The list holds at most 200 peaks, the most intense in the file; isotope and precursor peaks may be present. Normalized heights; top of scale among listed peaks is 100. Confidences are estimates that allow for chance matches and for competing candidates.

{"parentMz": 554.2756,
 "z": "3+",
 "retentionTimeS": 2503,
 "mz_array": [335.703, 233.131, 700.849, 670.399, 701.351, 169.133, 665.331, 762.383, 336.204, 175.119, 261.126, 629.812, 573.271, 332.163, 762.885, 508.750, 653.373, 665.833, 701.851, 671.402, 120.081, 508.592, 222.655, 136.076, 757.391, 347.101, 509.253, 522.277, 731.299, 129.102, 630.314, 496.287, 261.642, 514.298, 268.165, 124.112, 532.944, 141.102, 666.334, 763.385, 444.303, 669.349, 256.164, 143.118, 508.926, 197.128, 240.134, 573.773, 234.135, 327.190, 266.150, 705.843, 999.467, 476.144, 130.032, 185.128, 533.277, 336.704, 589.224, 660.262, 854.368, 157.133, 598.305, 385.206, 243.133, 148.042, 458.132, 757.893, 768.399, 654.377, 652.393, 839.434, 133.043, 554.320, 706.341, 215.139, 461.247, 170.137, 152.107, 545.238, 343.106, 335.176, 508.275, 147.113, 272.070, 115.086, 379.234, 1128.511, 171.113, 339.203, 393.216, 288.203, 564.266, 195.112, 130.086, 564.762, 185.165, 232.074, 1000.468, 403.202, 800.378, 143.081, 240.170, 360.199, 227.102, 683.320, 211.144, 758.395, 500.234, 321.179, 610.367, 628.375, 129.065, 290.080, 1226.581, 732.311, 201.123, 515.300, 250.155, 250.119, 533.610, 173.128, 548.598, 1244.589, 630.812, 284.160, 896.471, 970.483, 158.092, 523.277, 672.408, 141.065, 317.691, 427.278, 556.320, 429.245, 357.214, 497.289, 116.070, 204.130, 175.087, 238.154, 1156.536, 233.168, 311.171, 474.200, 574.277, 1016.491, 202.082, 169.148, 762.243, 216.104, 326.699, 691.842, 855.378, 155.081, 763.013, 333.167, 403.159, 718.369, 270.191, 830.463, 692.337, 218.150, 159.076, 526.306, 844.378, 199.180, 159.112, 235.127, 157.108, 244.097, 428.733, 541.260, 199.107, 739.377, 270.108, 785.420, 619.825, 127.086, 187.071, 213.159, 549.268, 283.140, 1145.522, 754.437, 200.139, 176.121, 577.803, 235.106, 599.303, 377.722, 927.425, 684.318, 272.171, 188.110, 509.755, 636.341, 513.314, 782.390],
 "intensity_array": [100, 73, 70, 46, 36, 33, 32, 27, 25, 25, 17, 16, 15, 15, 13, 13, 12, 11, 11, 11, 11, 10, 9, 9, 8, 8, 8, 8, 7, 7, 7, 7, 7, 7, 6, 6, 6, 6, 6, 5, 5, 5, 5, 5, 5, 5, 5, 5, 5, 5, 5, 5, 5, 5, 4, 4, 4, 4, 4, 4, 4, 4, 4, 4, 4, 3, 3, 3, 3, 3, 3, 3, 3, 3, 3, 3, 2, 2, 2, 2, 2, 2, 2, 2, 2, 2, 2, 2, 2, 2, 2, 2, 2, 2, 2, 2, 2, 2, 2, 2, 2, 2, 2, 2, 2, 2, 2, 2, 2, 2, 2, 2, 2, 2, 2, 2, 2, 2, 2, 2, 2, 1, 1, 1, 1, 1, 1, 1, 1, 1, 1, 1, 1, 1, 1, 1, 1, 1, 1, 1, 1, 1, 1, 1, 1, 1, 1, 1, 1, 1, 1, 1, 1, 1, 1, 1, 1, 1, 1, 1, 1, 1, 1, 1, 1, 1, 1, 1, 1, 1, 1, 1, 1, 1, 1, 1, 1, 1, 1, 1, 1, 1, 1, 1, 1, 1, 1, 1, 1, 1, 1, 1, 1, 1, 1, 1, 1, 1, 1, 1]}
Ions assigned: y1 = 175.119, y3 = 444.303, y3^2+ = 222.655, y5 = 670.399, y5^2+ = 335.703, y6 = 785.420, y6^2+ = 393.216, y7^2+ = 428.733, y8 = 1016.491, y8^2+ = 508.750, y9^2+ = 573.271, y10^2+ = 629.812, y11^2+ = 665.331, y12^2+ = 700.849, y13^2+ = 757.391, b2 = 261.126, b3 = 332.163, b4 = 403.202, y1-18 = 157.108, y1-17 = 158.092, y3-17 = 427.278, y4-17 = 556.320, y5-18 = 652.393, y5-17 = 653.373, y5-18^2+ = 326.699, y5-17^2+ = 327.190, y6-17 = 768.399, y7-17 = 839.434, y8-17 = 999.467, y8-17^2+ = 500.234, y9-17 = 1128.511, y9-18^2+ = 564.266, y12-18^2+ = 691.842, b2-64 = 197.128, b3-64 = 268.165, b4-64 = 339.203, b9-64 = 927.425, a2 = 233.131, p-64^3+ = 532.944, p-17^3+ = 548.598, int. AA-28 = 115.086, int. AA = 143.081, int. IA-28 = 157.133, int. AD-28 = 159.076, int. IA = 185.128, int. AD = 187.071, int. PE-28 = 199.107, int. LE-28 = 215.139, int. PE = 227.102, int. C[+57.0215]A = 232.074, int. LE = 243.133, int. IAA = 256.164, int. LR = 270.191, int. EC[+57.0215]-18 = 272.070, int. EC[+57.0215] = 290.080, int. C[+57.0215]AD = 347.101, int. AALE = 385.206, int. ALEC[+57.0215] = 474.200, int. EC[+57.0215]AD = 476.144, int. PELR = 496.287, C(cam) immonium = 133.043, y1 isotope = 176.121, a2 isotope = 234.135, b3 isotope = 333.167, y5^2+ isotope = 336.204, y5^2+ 2nd isotope = 336.704, int. PELR isotope = 497.289, y8^2+ isotope = 509.253, y8^2+ 2nd isotope = 509.755, p-64^3+ isotope = 533.277, p-64^3+ 2nd isotope = 533.610, y9-18^2+ isotope = 564.762, y9^2+ isotope = 573.773, y9^2+ 2nd isotope = 574.277, y10^2+ isotope = 630.314, y10^2+ 2nd isotope = 630.812, y5-17 isotope = 654.377, y11^2+ isotope = 665.833, y11^2+ 2nd isotope = 666.334, y5 isotope = 671.402, y5 2nd isotope = 672.408, y12-18^2+ isotope = 692.337, y12^2+ isotope = 701.351, y12^2+ 2nd isotope = 701.851, y13^2+ isotope = 757.893, y13^2+ 2nd isotope = 758.395, y8-17 isotope = 1000.468
Possible peptides:
- M[+15.9949]IAALEC[+57.0215]ADPELRR | 0.99
Formula: C68H117N21O23S2
Monoisotopic mass: 1659.8073 Da
Explained intensity: 69%
Bond coverage: 11 of 13
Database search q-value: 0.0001
Order taken from the database: P10-E11, L12-R13

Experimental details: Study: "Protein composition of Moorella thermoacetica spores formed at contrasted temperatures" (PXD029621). Species: Moorella thermoacetica ATCC 39073. The study asks how sporulation temperature affects the structure and protein composition of Moorella thermoacetica spores. Spores were produced at the optimal (55 °C) or low-limit (45 °C) temperature, and total spore protein extracts were compared by label-free shotgun proteomics on three biological replicates per temperature. The sample: strain: ATCC 39073; material: spores; treatment: sporulation at 55 °C; medium: meat liver agar; extract: total spore protein extract. The enzyme used for digestion was trypsin. The spectra come from Exactive Plus, and fragmentation was by HCD.